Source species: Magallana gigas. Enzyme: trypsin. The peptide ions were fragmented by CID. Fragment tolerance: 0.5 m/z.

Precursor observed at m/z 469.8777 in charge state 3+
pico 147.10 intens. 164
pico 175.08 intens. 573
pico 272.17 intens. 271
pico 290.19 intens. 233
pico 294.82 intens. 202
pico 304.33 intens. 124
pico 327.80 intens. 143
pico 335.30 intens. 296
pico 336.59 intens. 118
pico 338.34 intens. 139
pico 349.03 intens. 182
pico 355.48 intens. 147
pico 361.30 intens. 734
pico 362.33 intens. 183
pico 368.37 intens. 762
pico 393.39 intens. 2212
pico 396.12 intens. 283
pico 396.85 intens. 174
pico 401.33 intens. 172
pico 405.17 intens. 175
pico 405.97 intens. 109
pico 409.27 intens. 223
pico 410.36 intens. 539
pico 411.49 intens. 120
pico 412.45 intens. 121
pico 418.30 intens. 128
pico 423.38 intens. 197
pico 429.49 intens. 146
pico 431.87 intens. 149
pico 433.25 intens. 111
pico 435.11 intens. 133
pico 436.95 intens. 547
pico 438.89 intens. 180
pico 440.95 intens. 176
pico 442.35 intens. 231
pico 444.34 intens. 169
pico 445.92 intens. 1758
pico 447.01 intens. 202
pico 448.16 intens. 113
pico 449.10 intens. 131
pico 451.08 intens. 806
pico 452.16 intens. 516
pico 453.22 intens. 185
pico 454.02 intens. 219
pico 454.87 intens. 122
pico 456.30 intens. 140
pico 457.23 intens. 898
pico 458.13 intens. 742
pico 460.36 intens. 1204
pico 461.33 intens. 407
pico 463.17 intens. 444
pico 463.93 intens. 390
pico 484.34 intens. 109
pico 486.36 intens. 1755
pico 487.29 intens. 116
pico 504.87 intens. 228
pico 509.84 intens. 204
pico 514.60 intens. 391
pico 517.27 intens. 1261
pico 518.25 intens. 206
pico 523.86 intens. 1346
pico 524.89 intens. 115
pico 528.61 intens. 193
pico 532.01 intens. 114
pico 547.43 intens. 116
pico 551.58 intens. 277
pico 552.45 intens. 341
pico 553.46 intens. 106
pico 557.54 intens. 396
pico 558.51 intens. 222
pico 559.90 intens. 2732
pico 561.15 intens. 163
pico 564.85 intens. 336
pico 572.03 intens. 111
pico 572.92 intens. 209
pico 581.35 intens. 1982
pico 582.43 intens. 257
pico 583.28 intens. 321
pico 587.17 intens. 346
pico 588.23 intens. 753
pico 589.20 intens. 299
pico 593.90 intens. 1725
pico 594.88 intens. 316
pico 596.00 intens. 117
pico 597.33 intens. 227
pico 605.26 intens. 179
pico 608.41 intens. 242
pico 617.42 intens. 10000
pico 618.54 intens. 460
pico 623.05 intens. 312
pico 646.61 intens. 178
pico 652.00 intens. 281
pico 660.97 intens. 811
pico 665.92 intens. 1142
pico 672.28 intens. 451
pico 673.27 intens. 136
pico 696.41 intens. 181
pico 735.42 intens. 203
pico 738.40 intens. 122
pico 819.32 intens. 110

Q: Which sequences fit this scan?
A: SSDFADYGFKDR
Probability: 0.99

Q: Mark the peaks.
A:
393.39	y6++
451.08	y7++
486.36	y8++
660.97	y11++
559.90	y9++ or b10++
617.42	y10++ or b11++

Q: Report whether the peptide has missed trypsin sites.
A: 1 missed: after K10.